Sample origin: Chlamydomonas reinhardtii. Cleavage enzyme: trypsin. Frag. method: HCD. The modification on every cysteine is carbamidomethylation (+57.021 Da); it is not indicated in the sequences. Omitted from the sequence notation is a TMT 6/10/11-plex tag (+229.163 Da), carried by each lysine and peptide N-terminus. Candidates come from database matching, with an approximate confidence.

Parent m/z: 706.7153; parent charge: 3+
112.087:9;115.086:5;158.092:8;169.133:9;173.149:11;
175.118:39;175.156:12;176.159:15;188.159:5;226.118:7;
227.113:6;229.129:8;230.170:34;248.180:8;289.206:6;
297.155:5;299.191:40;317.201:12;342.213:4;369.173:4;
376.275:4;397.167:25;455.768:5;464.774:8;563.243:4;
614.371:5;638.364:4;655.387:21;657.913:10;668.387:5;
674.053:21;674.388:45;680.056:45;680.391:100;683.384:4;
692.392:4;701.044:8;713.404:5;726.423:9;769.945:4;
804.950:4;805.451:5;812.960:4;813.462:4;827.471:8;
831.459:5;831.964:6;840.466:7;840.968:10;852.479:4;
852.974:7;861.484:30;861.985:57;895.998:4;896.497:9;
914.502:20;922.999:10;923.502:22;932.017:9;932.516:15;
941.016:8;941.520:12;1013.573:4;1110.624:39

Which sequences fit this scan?
S[Phospho]PSLASRPVSTAPAGALAR
Match confidence: 0.95

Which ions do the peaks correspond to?
112.087,immonium R-17
158.092,y1-17
175.118,y1
226.118,int(PAG)
229.129,y2-17
230.170,intact tag
297.155,int(APAG)
342.213,y3-17
369.173,a1
397.167,b1
455.768,b7-98(2+)
563.243,b3-18
638.364,y7-17
655.387,y7
674.053,precursor-98(3+)
674.388,precursor-98(3+) isotope
683.384,b12-98(2+)
726.423,y8
812.960,y17(2+)
813.462,y17(2+) isotope
827.471,y9
831.459,b16-98(2+)
831.964,b16-98(2+) isotope
852.479,y18-18(2+)
852.974,y18-17(2+)
861.484,y18(2+)
861.985,y18(2+) isotope
896.497,y10-18
914.502,y10
1013.573,y11
1110.624,y12

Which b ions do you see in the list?
b1.